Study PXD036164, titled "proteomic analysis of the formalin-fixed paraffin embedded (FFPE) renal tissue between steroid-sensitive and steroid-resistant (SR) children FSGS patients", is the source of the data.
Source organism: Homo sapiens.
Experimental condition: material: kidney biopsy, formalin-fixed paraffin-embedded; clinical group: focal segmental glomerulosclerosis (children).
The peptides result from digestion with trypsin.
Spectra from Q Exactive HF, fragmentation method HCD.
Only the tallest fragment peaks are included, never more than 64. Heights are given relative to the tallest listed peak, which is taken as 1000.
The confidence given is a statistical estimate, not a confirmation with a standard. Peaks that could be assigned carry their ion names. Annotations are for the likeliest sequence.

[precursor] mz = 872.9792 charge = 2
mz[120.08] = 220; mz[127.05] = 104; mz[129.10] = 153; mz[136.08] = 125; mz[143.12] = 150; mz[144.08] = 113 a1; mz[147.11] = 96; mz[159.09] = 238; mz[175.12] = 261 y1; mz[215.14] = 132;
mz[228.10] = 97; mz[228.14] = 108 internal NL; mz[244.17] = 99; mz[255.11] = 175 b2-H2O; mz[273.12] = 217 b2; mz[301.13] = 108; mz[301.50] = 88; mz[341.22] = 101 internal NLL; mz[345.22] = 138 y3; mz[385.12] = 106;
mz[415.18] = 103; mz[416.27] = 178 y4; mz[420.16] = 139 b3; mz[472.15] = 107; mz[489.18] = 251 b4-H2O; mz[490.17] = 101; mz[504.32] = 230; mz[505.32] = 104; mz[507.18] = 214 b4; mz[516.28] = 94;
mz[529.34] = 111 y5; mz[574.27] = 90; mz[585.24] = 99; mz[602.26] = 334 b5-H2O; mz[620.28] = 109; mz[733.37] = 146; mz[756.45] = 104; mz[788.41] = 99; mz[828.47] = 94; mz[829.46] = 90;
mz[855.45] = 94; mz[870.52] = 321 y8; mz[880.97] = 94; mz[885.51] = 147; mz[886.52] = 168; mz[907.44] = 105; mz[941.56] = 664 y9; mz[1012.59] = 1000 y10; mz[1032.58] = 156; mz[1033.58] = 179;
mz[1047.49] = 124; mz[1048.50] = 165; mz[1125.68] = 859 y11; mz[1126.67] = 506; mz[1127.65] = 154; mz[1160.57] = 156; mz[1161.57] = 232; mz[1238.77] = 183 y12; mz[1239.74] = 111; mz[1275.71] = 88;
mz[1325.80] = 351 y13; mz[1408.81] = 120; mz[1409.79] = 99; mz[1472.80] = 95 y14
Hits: {"[+57.0215]-NTM[+15.9949]SLLAANNLLAGLR": "70%"}
Neutral mass: 1743.944 Da